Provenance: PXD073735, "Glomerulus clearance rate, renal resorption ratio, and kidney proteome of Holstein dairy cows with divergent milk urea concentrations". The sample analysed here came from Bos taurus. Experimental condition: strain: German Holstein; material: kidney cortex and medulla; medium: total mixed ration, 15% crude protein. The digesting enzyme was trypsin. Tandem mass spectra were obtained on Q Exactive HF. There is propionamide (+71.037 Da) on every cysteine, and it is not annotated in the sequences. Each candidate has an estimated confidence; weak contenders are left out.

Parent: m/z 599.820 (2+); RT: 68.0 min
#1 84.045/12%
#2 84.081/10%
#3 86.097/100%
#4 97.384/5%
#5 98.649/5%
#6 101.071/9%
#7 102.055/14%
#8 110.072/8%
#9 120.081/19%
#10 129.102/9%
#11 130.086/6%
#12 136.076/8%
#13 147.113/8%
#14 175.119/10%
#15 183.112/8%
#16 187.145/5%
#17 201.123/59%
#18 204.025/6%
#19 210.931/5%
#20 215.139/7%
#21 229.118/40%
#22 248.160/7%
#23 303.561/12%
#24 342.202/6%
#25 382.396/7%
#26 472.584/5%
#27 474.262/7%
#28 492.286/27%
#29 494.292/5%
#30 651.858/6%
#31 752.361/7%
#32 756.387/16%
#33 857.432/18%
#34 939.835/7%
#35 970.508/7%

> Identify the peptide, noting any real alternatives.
{"DLLTTYPFTK": 0.99}

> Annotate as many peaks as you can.
84.08	Imm-K-NH3
86.10	Imm-L/I
120.08	Imm-F
129.10	y1-H2O
130.09	y1-NH3
136.08	Imm-Y
147.11	y1
187.15	internal-LT-CO
201.12	a2
215.14	internal-LT
229.12	b2
248.16	y2
342.20	b3
474.26	y4-H2O
492.29	y4
756.39	y6
857.43	y7
970.51	y8

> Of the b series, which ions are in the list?
b2 and b3.

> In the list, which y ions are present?
y1, y2, y4, y6, y7 and y8.